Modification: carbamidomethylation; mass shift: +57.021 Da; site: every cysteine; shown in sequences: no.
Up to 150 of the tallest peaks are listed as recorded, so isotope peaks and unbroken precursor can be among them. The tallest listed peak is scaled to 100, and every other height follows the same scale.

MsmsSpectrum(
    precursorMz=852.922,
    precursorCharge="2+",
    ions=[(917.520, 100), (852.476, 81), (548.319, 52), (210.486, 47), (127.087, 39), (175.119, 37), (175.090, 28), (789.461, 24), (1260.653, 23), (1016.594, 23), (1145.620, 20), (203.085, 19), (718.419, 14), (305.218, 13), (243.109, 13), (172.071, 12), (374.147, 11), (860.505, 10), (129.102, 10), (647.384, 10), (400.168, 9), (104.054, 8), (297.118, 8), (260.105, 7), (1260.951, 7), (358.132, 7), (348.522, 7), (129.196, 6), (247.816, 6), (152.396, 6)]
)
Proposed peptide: AMGNADEVGAAAVPYLR
Estimated confidence: 99%
Not ruled out: none found
Formula: C73H117N21O24S
Cleavages seen: 13 of 16
From protein: 3-methylmercaptopropionyl-CoA dehydrogenase (acaD, Q0KEG1)
Location: 510-526
Species: Cupriavidus necator
Order not shown by the fragments: A1-M2, P14-L16
Fragment assignments: 104.054 = immonium M | 172.071 = GN internal | 175.090 = a2 | 175.119 = y1 | 203.085 = b2 | 243.109 = GNA internal | 260.105 = b3 | 358.132 = GNAD internal | 374.147 = b4 | 548.319 = y4 | 647.384 = y5 | 718.419 = y6 | 789.461 = y7 | 860.505 = y8 | 917.520 = y9 | 1016.594 = y10 | 1145.620 = y11 | 1260.653 = y12

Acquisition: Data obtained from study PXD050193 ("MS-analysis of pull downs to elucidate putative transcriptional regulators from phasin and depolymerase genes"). Species sampled: Cupriavidus necator H16. Experimental condition: strain: Re2058/pCB113 (derived from H16); material: promoter pull-down eluate from crude protein extract; medium: mineral salts medium with canola oil and urea; treatment: promoter DNA pull-down. Protease used: trypsin. The mass spectrometer was Q Exactive HF. Processing: isotope clusters collapsed and converted to charge 1; other peaks left as measured.